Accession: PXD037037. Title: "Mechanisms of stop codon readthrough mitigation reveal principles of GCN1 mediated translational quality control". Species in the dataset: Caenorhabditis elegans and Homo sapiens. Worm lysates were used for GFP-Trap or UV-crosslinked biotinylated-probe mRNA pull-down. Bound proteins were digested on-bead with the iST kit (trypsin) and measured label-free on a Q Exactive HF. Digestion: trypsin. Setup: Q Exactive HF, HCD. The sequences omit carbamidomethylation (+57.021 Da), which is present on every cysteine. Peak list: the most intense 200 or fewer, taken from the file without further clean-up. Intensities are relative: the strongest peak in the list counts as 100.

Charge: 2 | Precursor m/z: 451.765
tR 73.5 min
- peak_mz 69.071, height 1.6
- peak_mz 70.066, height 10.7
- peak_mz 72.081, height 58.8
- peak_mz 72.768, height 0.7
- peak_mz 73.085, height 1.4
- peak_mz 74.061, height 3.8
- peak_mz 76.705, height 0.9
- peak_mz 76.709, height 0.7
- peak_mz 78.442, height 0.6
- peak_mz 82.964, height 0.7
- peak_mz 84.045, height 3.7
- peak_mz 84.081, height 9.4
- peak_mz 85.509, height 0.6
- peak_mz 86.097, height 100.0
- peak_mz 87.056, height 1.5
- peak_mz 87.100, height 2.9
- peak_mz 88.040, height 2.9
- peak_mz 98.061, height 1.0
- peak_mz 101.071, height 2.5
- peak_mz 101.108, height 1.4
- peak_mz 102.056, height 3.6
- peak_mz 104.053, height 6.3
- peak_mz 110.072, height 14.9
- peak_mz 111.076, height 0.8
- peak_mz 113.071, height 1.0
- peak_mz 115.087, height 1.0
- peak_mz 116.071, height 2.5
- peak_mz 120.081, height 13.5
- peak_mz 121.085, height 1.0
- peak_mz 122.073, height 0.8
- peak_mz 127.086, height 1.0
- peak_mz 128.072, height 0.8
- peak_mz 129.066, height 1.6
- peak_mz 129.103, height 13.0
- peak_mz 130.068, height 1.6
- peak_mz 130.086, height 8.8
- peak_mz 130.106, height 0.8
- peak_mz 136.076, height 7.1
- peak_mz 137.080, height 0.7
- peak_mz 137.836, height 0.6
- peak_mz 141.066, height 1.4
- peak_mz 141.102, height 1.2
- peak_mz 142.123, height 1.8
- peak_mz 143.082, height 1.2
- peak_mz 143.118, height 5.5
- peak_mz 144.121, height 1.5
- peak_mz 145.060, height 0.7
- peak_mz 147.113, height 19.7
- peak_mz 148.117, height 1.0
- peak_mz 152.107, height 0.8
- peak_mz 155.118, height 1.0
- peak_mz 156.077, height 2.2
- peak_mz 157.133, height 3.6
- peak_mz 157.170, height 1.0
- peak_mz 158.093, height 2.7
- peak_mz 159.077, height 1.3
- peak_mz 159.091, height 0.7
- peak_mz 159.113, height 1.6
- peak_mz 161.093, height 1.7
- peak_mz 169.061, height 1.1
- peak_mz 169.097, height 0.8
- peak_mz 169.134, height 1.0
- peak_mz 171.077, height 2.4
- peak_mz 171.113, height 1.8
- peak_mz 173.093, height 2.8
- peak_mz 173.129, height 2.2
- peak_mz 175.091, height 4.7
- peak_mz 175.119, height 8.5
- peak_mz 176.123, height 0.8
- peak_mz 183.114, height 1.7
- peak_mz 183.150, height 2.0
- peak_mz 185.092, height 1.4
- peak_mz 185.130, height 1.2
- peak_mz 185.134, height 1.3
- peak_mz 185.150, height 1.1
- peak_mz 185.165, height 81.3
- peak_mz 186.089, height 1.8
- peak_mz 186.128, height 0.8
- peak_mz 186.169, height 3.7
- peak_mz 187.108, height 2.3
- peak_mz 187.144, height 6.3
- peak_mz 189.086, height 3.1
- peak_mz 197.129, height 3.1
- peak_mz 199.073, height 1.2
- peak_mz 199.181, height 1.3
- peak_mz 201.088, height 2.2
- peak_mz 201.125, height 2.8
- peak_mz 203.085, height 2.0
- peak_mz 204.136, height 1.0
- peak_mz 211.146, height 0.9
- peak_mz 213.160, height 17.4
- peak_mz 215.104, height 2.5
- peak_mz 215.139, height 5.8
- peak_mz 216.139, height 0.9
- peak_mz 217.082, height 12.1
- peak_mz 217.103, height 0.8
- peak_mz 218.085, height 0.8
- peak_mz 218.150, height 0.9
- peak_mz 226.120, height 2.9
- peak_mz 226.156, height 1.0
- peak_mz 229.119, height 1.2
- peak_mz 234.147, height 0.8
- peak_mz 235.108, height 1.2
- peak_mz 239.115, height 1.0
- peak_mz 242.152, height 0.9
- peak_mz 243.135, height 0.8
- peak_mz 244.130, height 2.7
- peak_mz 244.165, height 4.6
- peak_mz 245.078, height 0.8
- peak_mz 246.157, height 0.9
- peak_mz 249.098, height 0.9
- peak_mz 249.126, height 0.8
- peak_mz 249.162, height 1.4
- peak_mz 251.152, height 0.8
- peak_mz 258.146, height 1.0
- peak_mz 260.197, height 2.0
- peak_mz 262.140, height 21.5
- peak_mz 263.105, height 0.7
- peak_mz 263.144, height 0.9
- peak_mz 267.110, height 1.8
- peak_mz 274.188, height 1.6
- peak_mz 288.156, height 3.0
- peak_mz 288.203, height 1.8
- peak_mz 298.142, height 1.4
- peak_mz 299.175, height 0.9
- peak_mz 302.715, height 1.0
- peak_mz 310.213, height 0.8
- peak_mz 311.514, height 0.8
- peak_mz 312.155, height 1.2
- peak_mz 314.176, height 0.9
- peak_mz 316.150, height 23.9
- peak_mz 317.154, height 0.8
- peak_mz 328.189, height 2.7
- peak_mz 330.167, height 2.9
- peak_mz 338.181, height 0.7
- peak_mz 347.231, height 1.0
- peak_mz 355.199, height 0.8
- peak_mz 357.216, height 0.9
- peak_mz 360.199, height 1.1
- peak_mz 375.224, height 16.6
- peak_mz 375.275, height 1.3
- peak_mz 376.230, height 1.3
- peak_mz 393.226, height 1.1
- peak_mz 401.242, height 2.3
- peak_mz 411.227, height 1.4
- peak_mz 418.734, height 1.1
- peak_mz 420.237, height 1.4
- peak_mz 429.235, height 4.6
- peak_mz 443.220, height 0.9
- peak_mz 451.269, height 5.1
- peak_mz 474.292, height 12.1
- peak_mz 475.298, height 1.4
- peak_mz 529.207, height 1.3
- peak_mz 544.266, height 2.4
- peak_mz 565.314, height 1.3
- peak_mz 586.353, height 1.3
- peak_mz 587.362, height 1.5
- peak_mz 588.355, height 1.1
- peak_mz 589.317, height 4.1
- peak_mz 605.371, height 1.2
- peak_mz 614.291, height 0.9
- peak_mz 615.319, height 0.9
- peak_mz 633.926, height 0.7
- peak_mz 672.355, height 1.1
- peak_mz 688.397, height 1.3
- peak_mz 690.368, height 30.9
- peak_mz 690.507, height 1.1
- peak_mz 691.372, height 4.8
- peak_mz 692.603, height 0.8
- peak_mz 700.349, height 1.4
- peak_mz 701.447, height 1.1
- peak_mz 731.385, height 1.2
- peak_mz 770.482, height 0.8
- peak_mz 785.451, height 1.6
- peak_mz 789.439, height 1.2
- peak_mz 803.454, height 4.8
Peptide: VITDVLDK (confidence 0.99)
Chemical formula: C40H71N9O14 | Calculated monoisotopic mass: 901.5120 Da | Explained intensity: 69% | Bond coverage: 7 of 7 | Protein: Nucleoporin_N domain-containing protein (npp-8, Q95Y15) | Precursor neutral mass: 901.515 Da | Order not fixed by the main ion series: none
Peak assignments: 86.097 [imm L/I], 185.165 [a2], 72.081 [imm V], 690.368 [y6], 316.150 [internal TDV], 262.140 [y2], 147.113 [y1], 213.160 [b2], 375.224 [y3], 129.103 [y1-H2O], 217.082 [internal TD], 474.292 [y4], 84.081 [imm K-NH3], 130.086 [y1-NH3], 187.144 [internal IT-CO], 215.139 [internal IT], 803.454 [y7], 691.372 [y6 isotope], 429.235 [b4], 589.317 [y5], 74.061 [imm T], 186.169 [a2 isotope], 197.129 [internal IT-H2O], 189.086 [internal TD-CO], 87.100 [imm L/I isotope], 88.040 [imm D], 330.167 [internal ITD], 201.125 [internal LD-CO], 328.189 [internal DVL], 244.130 [y2-H2O], 215.104 [internal DV], 187.108 [internal DV-CO], 401.242 [a4], 101.108 [imm K], 475.298 [y4 isotope], 298.142 [internal TDV-H2O], 73.085 [imm V isotope], 411.227 [b4-H2O], 376.230 [y3 isotope], 199.073 [internal TD-H2O], 229.119 [internal LD], 312.155 [internal ITD-H2O], 393.226 [y7-H2O^2], 672.355 [y6-H2O], 148.117 [y1 isotope], 263.144 [y2 isotope], 216.139 [internal IT isotope], 357.216 [y3-H2O], 317.154 [internal TDV isotope], 218.085 [internal TD isotope], 130.106 [y1-H2O isotope]